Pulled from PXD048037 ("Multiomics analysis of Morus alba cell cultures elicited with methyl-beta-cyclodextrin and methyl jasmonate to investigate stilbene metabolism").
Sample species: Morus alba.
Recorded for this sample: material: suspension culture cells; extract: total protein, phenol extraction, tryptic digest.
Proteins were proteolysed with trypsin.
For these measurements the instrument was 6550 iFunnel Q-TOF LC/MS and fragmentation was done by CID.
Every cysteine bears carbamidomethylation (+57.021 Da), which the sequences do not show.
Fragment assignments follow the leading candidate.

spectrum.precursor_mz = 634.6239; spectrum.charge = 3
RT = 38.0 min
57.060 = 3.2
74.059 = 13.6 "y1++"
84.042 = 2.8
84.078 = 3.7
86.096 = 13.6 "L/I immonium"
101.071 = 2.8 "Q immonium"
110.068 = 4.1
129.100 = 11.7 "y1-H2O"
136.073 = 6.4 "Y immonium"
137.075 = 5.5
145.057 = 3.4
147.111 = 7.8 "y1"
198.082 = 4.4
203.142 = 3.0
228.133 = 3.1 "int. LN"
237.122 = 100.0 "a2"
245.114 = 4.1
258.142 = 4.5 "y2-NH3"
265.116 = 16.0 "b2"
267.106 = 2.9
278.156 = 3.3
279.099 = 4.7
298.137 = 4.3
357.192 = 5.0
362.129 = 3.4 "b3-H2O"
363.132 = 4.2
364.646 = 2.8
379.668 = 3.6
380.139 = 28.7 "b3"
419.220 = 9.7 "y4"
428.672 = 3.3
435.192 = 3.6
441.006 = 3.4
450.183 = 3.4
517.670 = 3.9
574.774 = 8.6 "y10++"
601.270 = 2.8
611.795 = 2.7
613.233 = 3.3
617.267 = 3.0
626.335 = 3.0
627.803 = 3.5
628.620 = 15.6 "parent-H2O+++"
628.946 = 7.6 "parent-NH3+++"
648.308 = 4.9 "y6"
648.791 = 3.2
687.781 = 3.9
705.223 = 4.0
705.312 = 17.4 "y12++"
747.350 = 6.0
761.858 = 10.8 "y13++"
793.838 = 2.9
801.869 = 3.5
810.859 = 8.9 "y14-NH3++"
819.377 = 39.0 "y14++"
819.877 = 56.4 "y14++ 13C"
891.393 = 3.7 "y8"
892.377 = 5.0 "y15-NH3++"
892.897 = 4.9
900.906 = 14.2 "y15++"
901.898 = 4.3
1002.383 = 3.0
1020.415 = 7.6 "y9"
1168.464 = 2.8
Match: TYDLNFKEENNDGSQK (99%)
PTMs: none
Formula: C80H120N22O32
Calculated mass: 1900.8439 Da
Bonds covered: 10 of 15
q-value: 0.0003
Observed mass: 1900.850 Da